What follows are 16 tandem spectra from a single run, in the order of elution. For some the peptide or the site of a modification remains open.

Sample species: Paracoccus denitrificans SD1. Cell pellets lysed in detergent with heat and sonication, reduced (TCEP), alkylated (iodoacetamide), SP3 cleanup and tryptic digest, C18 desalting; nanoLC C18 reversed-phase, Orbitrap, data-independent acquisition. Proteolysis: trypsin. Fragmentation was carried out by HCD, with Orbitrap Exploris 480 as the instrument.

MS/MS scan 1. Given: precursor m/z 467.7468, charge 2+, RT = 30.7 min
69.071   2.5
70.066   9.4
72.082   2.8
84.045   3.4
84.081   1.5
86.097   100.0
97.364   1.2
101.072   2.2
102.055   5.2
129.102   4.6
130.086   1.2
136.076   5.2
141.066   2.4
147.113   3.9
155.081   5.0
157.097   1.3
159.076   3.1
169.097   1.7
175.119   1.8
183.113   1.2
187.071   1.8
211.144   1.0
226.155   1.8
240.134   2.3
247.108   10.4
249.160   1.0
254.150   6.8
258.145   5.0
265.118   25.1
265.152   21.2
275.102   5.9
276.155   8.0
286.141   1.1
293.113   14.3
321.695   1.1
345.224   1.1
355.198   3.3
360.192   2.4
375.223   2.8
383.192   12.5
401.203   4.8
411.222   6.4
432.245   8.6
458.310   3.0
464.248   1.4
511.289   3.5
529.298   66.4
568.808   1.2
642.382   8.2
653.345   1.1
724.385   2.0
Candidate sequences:
1. EYIPGVEK (0.99)
Annotated peaks: {"70.066": "imm(P)", "72.082": "imm(V)", "84.045": "imm(E-H2O)", "84.081": "imm(K-NH3)", "86.097": "imm(L/I)", "102.055": "a1+", "129.102": "y1-H2O+", "130.086": "y1-NH3+", "136.076": "imm(Y)", "147.113": "y1+", "155.081": "internal PG", "157.097": "internal GV", "211.144": "internal IP", "254.150": "internal PGV", "258.145": "y2-H2O+", "265.118": "a2+", "265.152": "y5++", "275.102": "b2-H2O+", "276.155": "y2+", "286.141": "internal GVE", "293.113": "b2+", "321.695": "y6++", "375.223": "y3+", "383.192": "internal PGVE", "432.245": "y4+", "511.289": "y5-H2O+", "529.298": "y5+", "642.382": "y6+"}

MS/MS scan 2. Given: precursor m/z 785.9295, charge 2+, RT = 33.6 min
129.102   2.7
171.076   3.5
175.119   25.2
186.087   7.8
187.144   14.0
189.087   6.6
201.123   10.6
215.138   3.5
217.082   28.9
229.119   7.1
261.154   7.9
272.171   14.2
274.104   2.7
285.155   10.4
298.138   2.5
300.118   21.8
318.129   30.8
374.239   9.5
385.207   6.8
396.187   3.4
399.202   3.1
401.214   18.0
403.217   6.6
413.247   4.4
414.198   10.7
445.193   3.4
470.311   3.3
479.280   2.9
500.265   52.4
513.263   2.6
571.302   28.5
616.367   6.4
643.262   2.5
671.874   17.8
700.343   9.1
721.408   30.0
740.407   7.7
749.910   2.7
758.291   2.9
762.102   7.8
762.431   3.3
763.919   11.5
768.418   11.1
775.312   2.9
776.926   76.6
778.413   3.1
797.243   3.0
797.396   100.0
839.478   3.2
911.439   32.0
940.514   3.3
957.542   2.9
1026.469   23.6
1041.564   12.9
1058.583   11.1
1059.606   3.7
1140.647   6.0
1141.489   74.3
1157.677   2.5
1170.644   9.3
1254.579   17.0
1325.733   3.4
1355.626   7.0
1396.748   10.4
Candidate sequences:
1. EVGQVTTVSIRPER (0.99)
Annotated peaks: {"175.119": "y1+", "186.087": "internal GQ", "201.123": "a2+", "229.119": "b2+", "285.155": "internal VGQ", "396.187": "b4-H2O+", "401.214": "y3+", "414.198": "b4+", "479.280": "y8++", "513.263": "b5+", "671.874": "y12++", "721.408": "y13++", "740.407": "y6-NH3+", "776.926": "p-H2O++", "797.396": "b8-NH3+", "839.478": "y7-NH3+", "940.514": "y8-NH3+", "957.542": "y8+", "1041.564": "y9-NH3+", "1058.583": "y9+", "1140.647": "y10-NH3+", "1157.677": "y10+", "1170.644": "b11+", "1325.733": "y12-NH3+", "1396.748": "b13+"}
Another precursor seems to contribute: TDTIDDNPEAPMPR (2+, m/z 786.35): b2+ 217.082, y2+ 272.171, b3+ 318.129, y4+ 500.265, y5+ 571.302, y6+ 700.343, b7+ 775.312, y8+ 911.439, y9+ 1026.469, y10+ 1141.489, y11+ 1254.579, y12+ 1355.626

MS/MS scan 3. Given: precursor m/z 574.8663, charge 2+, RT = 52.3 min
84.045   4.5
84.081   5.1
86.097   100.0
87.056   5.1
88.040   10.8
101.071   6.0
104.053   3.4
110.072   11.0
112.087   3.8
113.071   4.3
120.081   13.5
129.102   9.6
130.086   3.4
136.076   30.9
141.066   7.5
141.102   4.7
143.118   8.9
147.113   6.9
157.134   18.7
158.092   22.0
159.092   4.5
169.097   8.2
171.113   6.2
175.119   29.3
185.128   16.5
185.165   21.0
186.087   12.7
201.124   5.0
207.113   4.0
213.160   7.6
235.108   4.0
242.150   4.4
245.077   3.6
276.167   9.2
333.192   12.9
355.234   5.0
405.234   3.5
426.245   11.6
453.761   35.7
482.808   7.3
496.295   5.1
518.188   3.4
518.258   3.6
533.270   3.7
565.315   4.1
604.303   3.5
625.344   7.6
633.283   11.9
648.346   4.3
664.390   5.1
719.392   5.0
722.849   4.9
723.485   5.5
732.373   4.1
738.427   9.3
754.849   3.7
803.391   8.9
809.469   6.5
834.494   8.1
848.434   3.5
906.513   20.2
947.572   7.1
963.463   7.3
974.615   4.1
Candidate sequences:
1. AILGLVRPPGR (0.90)
Annotated peaks: {"86.097": "imm(L/I)", "112.087": "imm(R-NH3)", "157.134": "a2+", "158.092": "y1-NH3+", "175.119": "y1+", "185.128": "b2+", "355.234": "b4+", "426.245": "y4+", "482.808": "y9++", "565.315": "y5-NH3+", "664.390": "y6-NH3+", "723.485": "b7+", "834.494": "y8-NH3+", "947.572": "y9-NH3+", "974.615": "b10+"}

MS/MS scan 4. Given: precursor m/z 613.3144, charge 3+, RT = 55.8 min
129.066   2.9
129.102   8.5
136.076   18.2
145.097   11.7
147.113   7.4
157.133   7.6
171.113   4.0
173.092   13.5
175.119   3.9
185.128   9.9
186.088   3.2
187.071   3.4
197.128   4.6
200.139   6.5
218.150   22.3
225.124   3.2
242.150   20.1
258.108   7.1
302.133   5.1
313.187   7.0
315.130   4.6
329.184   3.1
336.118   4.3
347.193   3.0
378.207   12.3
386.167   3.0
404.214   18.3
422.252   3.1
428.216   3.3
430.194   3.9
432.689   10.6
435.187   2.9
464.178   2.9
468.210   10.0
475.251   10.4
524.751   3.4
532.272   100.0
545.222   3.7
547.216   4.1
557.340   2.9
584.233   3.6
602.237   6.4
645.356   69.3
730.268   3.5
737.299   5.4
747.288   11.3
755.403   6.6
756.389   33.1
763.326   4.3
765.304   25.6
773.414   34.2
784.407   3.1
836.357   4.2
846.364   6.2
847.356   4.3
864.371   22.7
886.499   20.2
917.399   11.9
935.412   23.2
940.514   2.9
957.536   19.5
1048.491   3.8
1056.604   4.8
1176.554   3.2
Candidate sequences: unidentified

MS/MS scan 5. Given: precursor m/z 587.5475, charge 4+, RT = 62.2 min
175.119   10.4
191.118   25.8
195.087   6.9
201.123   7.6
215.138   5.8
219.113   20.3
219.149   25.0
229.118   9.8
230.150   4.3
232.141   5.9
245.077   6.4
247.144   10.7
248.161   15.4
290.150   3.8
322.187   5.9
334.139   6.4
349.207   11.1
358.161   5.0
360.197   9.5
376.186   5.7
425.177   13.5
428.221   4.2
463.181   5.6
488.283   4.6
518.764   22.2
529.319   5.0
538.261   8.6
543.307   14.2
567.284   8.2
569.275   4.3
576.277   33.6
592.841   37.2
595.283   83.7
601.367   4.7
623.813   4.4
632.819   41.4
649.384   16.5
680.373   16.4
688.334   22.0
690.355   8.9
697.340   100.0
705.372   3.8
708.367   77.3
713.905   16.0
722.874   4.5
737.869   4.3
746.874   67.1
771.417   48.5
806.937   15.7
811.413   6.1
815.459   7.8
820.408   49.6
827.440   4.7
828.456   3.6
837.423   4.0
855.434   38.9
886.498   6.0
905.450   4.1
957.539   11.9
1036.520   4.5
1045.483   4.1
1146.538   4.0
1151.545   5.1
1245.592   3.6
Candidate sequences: unassigned

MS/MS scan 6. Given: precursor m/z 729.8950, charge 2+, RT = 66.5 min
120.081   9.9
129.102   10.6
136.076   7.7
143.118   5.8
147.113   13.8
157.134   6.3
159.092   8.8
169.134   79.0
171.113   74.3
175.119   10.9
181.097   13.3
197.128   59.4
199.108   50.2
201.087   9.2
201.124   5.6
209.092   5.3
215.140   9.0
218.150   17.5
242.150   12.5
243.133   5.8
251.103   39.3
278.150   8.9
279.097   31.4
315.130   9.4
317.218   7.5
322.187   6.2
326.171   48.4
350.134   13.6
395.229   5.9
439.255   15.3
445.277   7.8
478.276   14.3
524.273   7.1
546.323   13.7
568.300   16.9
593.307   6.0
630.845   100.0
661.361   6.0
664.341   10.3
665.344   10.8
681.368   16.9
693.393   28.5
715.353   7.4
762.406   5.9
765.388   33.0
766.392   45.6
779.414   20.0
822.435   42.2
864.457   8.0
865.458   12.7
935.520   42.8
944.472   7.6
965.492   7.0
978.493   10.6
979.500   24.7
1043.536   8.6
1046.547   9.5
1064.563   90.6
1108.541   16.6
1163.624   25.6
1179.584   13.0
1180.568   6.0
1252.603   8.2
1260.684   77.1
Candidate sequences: unknown
Seems to contain ions of: DYAENVTADFGVR (2+, m/z 728.84): y1+ 175.119, b2+ 279.097, b3+ 350.134, y4+ 478.276, y5+ 593.307, y6+ 664.341, y7+ 765.388, y8+ 864.457

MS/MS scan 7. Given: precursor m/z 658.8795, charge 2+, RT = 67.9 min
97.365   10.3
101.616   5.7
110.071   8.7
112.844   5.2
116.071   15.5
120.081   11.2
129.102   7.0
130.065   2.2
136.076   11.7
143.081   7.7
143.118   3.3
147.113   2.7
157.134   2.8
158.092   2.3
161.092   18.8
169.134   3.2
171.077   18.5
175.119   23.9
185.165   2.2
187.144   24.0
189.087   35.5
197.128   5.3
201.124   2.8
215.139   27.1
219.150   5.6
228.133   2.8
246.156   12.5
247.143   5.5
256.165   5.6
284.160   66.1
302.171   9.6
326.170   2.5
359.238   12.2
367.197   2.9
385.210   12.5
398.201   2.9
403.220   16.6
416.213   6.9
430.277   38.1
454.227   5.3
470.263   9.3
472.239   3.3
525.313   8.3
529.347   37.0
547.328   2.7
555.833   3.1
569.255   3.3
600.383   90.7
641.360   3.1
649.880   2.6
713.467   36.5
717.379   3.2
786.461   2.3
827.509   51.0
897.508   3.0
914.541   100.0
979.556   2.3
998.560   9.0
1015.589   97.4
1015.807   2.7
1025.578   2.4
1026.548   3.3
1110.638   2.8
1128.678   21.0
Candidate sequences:
1. STLTSNLAVALAR (0.99)
Annotated peaks: {"158.092": "y1-NH3+", "161.092": "a2+", "171.077": "b2-H2O+", "175.119": "y1+", "187.144": "internal TL-CO", "189.087": "b2+", "197.128": "internal TL-H2O", "215.139": "internal TL", "228.133": "internal NL", "246.156": "y2+", "256.165": "internal ALA", "284.160": "b3-H2O+", "302.171": "b3+", "359.238": "y3+", "385.210": "b4-H2O+", "403.220": "b4+", "416.213": "internal LTSN", "430.277": "y4+", "472.239": "b5-H2O+", "529.347": "y5+", "555.833": "y11-H2O++", "600.383": "y6+", "649.880": "p-H2O++", "713.467": "y7+", "717.379": "b7+", "827.509": "y8+", "897.508": "y9-NH3+", "914.541": "y9+", "998.560": "y10-NH3+", "1015.589": "y10+", "1128.678": "y11+"}

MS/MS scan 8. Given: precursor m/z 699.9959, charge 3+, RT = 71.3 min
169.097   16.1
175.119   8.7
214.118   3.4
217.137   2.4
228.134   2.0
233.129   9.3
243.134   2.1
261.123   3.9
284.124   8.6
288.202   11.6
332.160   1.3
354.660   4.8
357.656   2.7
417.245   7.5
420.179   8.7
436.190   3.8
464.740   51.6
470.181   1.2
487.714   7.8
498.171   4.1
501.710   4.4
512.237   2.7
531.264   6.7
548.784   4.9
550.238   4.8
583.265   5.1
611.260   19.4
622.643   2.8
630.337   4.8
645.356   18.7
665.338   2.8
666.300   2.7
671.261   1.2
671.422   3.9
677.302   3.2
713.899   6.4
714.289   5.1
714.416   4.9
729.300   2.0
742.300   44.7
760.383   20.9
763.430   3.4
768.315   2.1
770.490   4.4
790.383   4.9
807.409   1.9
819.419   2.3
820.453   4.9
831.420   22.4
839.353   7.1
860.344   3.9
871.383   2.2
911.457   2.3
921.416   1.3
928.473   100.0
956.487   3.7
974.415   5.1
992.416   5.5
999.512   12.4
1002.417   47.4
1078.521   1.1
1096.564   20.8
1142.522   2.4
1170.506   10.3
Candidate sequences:
1. AGECHLMPYPAPADLDEIR (0.90)
Annotated peaks: {"169.097": "internal PA", "175.119": "y1+", "233.129": "internal PY-CO", "243.134": "internal EI", "261.123": "internal PY", "284.124": "internal PAD", "288.202": "y2+", "332.160": "internal YPA", "417.245": "y3+", "420.179": "b8++", "464.740": "y8++", "470.181": "a5+", "498.171": "b5+", "501.710": "b9++", "512.237": "internal PADLD", "548.784": "y10++", "550.238": "b10++", "583.265": "a6+", "611.260": "b6+", "645.356": "y5+", "742.300": "b7+", "760.383": "y6+", "831.420": "y7+", "839.353": "b8+", "928.473": "y8+", "974.415": "a9+", "999.512": "y9+", "1002.417": "b9+", "1096.564": "y10+", "1170.506": "b11+"}

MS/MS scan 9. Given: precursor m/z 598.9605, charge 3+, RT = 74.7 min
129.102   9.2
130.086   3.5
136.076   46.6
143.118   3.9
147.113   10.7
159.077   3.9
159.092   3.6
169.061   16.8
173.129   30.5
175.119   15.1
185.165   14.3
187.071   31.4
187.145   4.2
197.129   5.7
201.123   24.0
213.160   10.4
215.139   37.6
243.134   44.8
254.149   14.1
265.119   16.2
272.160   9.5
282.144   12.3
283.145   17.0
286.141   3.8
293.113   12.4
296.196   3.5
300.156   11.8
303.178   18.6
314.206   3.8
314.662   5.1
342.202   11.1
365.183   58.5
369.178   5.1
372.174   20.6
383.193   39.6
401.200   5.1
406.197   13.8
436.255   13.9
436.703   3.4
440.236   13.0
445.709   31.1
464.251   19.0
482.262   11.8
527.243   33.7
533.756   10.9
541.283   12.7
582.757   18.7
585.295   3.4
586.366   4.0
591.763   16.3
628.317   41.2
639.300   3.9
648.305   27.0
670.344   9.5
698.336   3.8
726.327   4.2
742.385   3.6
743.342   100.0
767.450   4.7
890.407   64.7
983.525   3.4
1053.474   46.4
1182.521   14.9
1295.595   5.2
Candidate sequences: unassigned

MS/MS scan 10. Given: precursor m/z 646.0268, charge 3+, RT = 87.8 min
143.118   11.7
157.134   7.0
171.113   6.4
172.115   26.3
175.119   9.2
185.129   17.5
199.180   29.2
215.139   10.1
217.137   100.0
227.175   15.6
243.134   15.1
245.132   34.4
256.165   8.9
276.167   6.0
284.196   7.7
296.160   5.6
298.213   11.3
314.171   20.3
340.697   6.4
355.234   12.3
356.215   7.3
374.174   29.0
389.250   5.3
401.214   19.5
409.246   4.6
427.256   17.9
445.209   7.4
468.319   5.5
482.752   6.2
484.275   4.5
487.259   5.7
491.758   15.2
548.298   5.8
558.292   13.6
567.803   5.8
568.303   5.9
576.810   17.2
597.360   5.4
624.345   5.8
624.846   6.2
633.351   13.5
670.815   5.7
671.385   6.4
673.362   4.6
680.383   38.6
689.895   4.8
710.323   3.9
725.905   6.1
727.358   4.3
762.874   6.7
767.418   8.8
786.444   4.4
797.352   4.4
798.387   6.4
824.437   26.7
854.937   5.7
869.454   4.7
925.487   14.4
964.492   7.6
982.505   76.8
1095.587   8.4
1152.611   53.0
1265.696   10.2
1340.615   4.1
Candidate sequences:
1. MIELALIGIGTGSPGHLTR (0.99)
Annotated peaks: {"143.118": "internal IG-CO", "157.134": "internal LA-CO", "171.113": "internal IG", "175.119": "y1+", "185.129": "internal LA", "199.180": "internal LI-CO", "215.139": "internal LT", "217.137": "a2+", "227.175": "internal LI", "243.134": "internal IE", "245.132": "b2+", "276.167": "y2+", "284.196": "internal LIG", "296.160": "internal ELA-H2O", "298.213": "internal LAL", "314.171": "internal ELA", "340.697": "y6++", "355.234": "internal ALIG", "374.174": "b3+", "389.250": "y3+", "427.256": "internal IELA", "482.752": "y10-H2O++", "487.259": "b4+", "491.758": "y10++", "548.298": "y11++", "558.292": "b5+", "567.803": "y12-H2O++", "568.303": "y12-H2O++ M+1", "576.810": "y12++", "624.345": "y13-H2O++", "624.846": "y13-H2O++ M+1", "633.351": "y13++", "671.385": "b6+", "680.383": "y6+", "689.895": "y14++", "767.418": "y7+", "824.437": "y8+", "925.487": "y9+", "964.492": "y10-H2O+", "982.505": "y10+", "1095.587": "y11+", "1152.611": "y12+", "1265.696": "y13+"}

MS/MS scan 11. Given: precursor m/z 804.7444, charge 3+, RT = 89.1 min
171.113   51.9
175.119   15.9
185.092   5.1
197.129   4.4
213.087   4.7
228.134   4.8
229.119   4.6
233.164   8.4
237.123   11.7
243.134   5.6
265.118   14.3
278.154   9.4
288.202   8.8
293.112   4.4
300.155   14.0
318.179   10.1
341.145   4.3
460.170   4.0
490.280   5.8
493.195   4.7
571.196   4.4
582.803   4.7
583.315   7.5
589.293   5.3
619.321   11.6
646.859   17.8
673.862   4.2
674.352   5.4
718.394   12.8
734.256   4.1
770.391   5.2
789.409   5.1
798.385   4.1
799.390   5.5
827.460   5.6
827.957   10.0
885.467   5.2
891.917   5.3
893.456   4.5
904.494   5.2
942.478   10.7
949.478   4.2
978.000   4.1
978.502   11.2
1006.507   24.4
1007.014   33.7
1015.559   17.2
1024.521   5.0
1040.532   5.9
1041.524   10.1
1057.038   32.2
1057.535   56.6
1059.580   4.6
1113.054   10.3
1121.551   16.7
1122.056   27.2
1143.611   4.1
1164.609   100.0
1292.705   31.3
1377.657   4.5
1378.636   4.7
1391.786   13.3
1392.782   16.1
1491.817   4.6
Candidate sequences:
1. GLETGADDYVVKPYSVVELMAR (0.99)
Annotated peaks: {"171.113": "b2+", "175.119": "y1+", "229.119": "internal VE", "243.134": "internal LE", "300.155": "b3+", "490.280": "y4+", "493.195": "internal DDYV", "582.803": "y10++", "619.321": "y5+", "646.859": "y11++", "718.394": "y6+", "798.385": "b15++", "827.460": "y14++", "827.957": "y14++ M+1", "904.494": "y8+", "942.478": "y16++", "978.000": "y17++", "1006.507": "y18++", "1007.014": "y18++ M+1", "1057.038": "y19++", "1057.535": "y19++ M+1", "1113.054": "y20-NH3++", "1121.551": "y20++", "1122.056": "y20++ M+1", "1164.609": "y10+", "1292.705": "y11+", "1391.786": "y12+", "1392.782": "y12+ M+1"}

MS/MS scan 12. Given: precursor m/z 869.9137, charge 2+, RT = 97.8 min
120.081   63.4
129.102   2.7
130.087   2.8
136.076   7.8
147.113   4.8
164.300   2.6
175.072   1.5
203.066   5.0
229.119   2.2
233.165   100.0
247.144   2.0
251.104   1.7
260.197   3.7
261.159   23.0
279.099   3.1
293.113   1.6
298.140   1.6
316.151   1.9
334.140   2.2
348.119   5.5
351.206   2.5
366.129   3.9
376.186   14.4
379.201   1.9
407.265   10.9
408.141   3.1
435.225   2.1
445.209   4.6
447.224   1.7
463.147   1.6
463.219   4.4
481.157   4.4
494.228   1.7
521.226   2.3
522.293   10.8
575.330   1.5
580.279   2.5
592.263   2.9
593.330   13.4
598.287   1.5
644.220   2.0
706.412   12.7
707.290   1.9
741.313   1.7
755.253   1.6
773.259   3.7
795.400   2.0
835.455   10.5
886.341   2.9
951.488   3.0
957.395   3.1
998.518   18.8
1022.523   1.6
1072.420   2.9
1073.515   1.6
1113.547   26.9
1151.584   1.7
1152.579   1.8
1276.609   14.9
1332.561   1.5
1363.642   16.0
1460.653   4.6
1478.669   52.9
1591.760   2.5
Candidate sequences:
1. FIDSYDYELADFLK (0.99)
Annotated peaks: {"120.081": "imm(F)", "129.102": "y1-H2O+", "130.087": "y1-NH3+", "136.076": "imm(Y)", "147.113": "y1+", "175.072": "internal DS-CO", "203.066": "internal DS", "229.119": "internal ID", "233.165": "a2+", "251.104": "internal SY", "260.197": "y2+", "261.159": "b2+", "279.099": "internal YD", "293.113": "internal YE", "298.140": "internal IDS-H2O", "316.151": "internal IDS", "334.140": "internal ADF", "348.119": "internal DSY-H2O", "366.129": "internal DSY", "376.186": "b3+", "407.265": "y3+", "408.141": "internal DYE", "435.225": "a4+", "445.209": "b4-H2O+", "447.224": "internal LADF", "463.219": "b4+", "481.157": "internal DSYD", "521.226": "internal DYEL", "522.293": "y4+", "593.330": "y5+", "706.412": "y6+", "741.313": "b6+", "835.455": "y7+", "998.518": "y8+", "1113.547": "y9+", "1276.609": "y10+", "1332.561": "b11+", "1363.642": "y11+", "1460.653": "y12-H2O+", "1478.669": "y12+", "1591.760": "y13+"}

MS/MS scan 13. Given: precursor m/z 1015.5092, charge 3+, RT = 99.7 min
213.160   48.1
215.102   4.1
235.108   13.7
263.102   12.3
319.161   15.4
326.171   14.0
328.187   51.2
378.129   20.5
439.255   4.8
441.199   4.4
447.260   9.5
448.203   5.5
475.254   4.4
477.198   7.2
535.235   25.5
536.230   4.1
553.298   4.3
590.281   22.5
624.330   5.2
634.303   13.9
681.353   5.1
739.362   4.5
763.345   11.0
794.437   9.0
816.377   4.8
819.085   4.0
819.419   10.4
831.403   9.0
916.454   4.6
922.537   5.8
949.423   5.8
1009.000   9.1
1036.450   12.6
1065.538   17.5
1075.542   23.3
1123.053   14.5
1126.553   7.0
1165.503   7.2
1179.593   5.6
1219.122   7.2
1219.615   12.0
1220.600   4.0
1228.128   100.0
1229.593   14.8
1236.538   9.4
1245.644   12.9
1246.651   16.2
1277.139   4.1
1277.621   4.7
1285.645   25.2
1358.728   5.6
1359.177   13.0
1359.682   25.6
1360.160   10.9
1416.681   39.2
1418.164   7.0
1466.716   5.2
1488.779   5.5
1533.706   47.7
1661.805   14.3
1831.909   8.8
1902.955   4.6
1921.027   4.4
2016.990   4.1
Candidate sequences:
1. LVDFDPLDLNAGIKPSLAESWEVSEDGK (0.99)
Annotated peaks: {"213.160": "b2+", "215.102": "internal VD", "235.108": "internal DF-CO", "263.102": "internal DF", "319.161": "y3+", "326.171": "internal DPL", "328.187": "b3+", "378.129": "internal DFD", "439.255": "internal PLDL", "441.199": "internal DPLD", "447.260": "a4+", "448.203": "y4+", "475.254": "b4+", "477.198": "internal VDFD", "535.235": "y5+", "553.298": "internal PLDLN", "590.281": "b5+", "624.330": "internal PLDLNA", "634.303": "y6+", "763.345": "y7+", "831.403": "y15++", "916.454": "y17++", "949.423": "y8+", "1009.000": "y19++", "1036.450": "y9+", "1065.538": "y20++", "1123.053": "y21++", "1165.503": "y10+", "1179.593": "y22++", "1219.122": "y23-H2O++", "1219.615": "y23-NH3++", "1228.128": "y23++", "1236.538": "y11+", "1246.651": "b23-H2O++", "1285.645": "y24++", "1359.177": "y25++", "1359.682": "y25++ M+1", "1416.681": "y26++", "1533.706": "y14+", "1661.805": "y15+", "1831.909": "y17+", "1902.955": "y18+", "2016.990": "y19+"}

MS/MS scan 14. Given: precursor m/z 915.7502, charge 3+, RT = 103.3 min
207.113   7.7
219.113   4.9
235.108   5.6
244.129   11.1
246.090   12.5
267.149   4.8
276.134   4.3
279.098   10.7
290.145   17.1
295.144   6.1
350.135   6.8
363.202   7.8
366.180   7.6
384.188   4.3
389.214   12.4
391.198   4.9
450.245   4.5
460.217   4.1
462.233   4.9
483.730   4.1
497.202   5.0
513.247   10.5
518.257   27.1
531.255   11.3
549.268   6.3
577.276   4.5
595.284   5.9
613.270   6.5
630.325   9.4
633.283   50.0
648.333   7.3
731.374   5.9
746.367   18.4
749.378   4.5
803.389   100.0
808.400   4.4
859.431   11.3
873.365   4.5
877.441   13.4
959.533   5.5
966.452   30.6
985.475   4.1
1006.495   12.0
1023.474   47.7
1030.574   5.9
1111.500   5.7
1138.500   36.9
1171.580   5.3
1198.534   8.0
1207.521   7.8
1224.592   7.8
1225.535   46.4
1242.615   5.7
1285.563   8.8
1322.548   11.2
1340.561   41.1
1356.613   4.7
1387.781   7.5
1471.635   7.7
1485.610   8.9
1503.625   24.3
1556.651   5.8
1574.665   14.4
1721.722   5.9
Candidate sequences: no confident match

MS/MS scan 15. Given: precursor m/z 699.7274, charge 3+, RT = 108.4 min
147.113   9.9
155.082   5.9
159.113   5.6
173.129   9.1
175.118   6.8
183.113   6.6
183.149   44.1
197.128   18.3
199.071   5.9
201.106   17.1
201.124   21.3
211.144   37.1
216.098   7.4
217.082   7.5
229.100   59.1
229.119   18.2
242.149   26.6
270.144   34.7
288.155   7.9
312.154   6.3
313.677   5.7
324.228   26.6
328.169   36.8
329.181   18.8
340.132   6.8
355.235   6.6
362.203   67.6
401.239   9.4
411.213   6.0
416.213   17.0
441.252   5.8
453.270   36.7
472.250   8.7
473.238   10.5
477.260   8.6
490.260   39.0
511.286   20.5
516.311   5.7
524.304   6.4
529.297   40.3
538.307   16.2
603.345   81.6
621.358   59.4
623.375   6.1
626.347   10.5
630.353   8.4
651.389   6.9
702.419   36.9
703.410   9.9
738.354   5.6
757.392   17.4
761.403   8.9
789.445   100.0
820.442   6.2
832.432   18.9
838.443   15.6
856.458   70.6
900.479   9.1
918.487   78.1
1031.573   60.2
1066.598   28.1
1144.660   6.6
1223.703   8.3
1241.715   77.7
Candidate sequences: not identified

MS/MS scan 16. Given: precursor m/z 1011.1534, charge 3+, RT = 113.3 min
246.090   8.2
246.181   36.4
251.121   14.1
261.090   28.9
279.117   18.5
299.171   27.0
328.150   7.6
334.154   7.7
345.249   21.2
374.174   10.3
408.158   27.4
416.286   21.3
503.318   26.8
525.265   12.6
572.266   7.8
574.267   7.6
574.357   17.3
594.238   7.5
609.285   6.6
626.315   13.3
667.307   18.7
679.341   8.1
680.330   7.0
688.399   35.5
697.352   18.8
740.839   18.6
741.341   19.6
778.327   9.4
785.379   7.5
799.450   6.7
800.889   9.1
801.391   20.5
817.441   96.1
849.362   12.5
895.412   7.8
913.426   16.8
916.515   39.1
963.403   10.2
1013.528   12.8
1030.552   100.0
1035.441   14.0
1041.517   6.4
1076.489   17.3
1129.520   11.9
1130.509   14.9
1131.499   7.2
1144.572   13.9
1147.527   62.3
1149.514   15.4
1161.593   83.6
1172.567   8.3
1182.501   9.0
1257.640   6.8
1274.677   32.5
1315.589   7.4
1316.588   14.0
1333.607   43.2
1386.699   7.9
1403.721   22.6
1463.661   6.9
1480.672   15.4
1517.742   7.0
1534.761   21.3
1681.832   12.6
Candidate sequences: no peptide assigned